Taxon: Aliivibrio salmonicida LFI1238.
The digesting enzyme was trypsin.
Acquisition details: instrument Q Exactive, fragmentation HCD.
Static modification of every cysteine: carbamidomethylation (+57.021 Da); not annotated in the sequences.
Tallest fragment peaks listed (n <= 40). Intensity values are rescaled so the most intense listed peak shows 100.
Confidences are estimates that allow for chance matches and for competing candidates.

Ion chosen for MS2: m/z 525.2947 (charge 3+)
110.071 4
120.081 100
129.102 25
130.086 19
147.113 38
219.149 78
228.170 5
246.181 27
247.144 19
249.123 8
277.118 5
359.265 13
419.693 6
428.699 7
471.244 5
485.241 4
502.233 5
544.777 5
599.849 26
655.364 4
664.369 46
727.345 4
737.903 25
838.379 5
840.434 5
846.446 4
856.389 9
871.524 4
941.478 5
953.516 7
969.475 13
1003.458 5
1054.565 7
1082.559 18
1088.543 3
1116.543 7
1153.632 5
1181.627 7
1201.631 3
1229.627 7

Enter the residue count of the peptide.
Its length is 14 residues.

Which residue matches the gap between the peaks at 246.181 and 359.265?
gap=113.084; residue=leucine or isoleucine (L/I); residue mass=113.084

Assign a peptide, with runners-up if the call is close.
VFEGNRPTNSILVK, confident, 99%

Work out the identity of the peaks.
120.081,F immonium
129.102,y1-H2O
130.086,y1-NH3
147.113,y1
219.149,a2
228.170,y2-H2O
246.181,y2
247.144,b2
249.123,int(FE-CO)
277.118,int(FE)
359.265,y3
599.849,y11^2+
655.364,y12-H2O^2+
664.369,y12^2+
737.903,y13^2+
871.524,y8

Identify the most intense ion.
m/z 120.081 is assigned as F immonium, that is, the immonium ion of phenylalanine.

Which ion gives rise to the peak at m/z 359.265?
The ion y3 gives the peak at m/z 359.265; it corresponds to the last 3 residues (LVK), charge 1+.

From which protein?
Glucose-6-phosphate isomerase (pgi, B6ELK8), residues 463 to 476.